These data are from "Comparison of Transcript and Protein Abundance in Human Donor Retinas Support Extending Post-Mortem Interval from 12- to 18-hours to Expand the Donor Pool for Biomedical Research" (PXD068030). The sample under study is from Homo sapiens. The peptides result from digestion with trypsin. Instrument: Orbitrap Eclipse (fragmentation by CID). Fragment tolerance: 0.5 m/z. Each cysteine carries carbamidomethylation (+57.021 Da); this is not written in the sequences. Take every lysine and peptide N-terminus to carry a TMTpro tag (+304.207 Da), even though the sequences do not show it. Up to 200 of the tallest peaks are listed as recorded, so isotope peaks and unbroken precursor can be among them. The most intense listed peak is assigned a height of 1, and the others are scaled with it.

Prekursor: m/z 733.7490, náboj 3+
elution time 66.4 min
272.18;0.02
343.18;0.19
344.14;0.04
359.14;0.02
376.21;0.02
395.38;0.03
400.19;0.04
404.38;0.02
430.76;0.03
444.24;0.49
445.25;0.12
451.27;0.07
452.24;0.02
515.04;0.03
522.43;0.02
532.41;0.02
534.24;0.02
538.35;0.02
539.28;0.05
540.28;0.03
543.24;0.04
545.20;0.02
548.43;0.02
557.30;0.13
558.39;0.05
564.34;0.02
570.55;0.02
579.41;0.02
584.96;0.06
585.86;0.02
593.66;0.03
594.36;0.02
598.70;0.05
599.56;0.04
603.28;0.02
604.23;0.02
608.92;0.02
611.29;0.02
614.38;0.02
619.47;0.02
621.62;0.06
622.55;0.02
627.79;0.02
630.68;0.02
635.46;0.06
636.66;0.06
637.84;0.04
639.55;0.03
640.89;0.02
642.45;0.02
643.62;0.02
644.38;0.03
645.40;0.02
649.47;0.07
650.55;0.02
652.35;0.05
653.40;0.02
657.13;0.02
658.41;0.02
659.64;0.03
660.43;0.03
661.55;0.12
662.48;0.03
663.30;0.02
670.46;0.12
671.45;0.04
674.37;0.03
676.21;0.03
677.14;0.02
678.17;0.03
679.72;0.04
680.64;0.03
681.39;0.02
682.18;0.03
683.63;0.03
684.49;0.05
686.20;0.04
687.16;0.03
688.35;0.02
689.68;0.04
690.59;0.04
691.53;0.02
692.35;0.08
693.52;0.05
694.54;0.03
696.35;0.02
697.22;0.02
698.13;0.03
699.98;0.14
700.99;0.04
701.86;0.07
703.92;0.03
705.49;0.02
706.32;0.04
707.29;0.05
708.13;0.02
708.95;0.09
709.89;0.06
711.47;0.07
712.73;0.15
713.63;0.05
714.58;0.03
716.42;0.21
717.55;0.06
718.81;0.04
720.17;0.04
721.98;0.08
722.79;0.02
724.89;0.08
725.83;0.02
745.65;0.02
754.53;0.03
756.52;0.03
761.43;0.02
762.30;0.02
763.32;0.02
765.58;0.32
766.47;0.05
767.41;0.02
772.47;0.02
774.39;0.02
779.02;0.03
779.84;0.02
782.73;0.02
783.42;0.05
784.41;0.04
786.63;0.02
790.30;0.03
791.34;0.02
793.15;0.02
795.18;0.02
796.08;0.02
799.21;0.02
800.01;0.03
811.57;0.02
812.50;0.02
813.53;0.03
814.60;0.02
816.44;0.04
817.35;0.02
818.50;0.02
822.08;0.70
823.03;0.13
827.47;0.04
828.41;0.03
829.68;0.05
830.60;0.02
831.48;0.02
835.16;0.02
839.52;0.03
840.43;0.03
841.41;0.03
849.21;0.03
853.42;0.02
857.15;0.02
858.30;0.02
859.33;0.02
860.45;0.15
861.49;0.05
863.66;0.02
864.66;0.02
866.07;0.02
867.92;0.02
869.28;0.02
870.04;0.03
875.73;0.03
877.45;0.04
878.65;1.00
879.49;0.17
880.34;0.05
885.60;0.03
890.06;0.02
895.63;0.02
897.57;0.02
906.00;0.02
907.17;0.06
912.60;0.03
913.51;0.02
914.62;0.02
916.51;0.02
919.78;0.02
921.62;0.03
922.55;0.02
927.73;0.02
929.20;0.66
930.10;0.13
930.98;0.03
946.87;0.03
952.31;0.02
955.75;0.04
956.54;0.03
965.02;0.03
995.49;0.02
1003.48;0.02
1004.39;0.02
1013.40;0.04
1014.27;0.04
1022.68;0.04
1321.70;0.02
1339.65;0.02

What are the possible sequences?
ASASAPAPASATEILLTPAR 99%

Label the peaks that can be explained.
343.18 y3, 444.24 y4, 557.30 y5, 661.55 y13-H2O++, 670.46 y6 or y13++, 692.35 b5, 699.98 b13-H2O++, 708.95 b13++, 765.58 b14++, 783.42 y7, 822.08 b15++, 860.45 b7, 861.49 b7 isotope, 878.65 b16++, 929.20 b17++